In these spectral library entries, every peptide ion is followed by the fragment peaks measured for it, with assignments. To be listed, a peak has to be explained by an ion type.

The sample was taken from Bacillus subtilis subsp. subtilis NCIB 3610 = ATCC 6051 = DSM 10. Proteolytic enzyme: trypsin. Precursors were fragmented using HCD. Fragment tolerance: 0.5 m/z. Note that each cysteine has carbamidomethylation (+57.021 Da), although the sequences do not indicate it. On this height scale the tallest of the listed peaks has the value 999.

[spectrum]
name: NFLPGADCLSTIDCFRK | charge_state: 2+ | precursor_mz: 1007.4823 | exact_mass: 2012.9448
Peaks
1139.62  59 y9, 1027.54  55 y8 iso1, 1026.50  217 y8, 939.44  85 y7, 876.98  207 y15(2+), 838.32  44 y6, 820.51  999 y14(2+), 811.56  112 y14-H2O(2+), 771.86  52 y13(2+), 726.35  27 y5 iso1,
725.31  126 y5, 650.38  28 y10(2+), 611.34  46 y4 iso1, 610.23  284 y4, 593.19  23 y4-NH3, 501.17  44 a5, 376.19  53 b3 iso1, 375.22  494 b3, 358.25  113 b3-NH3, 357.23  90 b3-H2O,
347.12  28 a3, 303.19  46 y2, 262.10  575 b2, 245.10  44 b2-NH3, 244.19  42 b2-H2O, 234.06  637 a2
Chance of being right: 99%

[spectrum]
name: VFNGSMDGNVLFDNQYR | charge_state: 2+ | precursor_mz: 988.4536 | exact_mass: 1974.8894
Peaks
1169.42  68 y9 iso1, 1168.46  113 y9, 1055.50  112 y8 iso1, 1054.47  301 y8, 1004.38  66 b10-NH3, 1003.36  63 b10-H2O, 956.49  341 y7 iso1, 955.40  964 y7, 843.32  219 y6 iso1, 842.29  999 y6,
696.41  73 y5 iso1, 695.23  465 y5, 618.12  78 b6-H2O, 581.17  105 y4 iso1, 580.20  706 y4, 563.16  94 y4-NH3, 466.21  124 y3, 418.20  114 b4, 361.14  147 b3, 338.14  234 y2,
247.20  258 b2, 219.17  470 a2
Chance of being right: 99%

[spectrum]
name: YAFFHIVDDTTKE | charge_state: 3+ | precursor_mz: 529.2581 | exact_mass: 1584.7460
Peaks
807.56  546 y7, 712.03  528 y12(2+), 708.22  234 y6, 676.38  288 y11(2+), 602.70  236 y10(2+), 478.17  258 y4, 440.19  237 b7(2+), 382.21  533 b3, 354.13  271 a3, 276.18  461 y2,
235.10  522 b2, 217.07  264 b2-H2O, 207.10  999 a2
Chance of being right: 95%